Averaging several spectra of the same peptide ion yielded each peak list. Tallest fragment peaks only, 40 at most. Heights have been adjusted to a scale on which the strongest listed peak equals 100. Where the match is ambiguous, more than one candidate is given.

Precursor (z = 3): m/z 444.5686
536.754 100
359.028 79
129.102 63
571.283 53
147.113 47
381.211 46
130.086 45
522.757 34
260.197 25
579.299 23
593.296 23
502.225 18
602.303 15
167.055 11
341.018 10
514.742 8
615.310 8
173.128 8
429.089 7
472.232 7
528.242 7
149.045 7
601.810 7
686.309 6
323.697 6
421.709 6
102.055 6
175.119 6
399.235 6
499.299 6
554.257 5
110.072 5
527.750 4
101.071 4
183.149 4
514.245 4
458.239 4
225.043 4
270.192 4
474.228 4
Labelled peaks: 147.113 = y1 +K, 260.197 = y2 +L, 323.697 = y5²⁺ +RTE, 381.211 = y6²⁺ +D, 270.192 = b2 +RI, 399.235 = b3 +E, 571.283 = b5 +GD, 686.309 = b6 +D, 421.709 = b7²⁺ +R, 472.232 = b8²⁺ +T, 536.754 = b9²⁺ +E, 593.296 = b10²⁺ +L, 129.102 = y1-H2O, 130.086 = y1-NH3, 579.299 = y10-H2O²⁺, 554.257 = b5-NH3, 527.750 = b9-H2O²⁺, 528.242 = b9-NH3²⁺, 502.225 = int DRTE, 102.055 = immonium E
Proposed sequence: RIEGDDRTELK
How sure: very strong, 99%
Modified residues: none; Formula: C54H94N18O21; Cleavages seen: 8 of 10; Protein match: Ribonuclease E (rne, P21513); Protein positions: 142-152; Taxon: Escherichia coli; Residues whose order the peaks leave open: R1-I2, G4-D5

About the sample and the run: Sample source (organism): Escherichia coli. The technique used to fragment the peptides was HCD.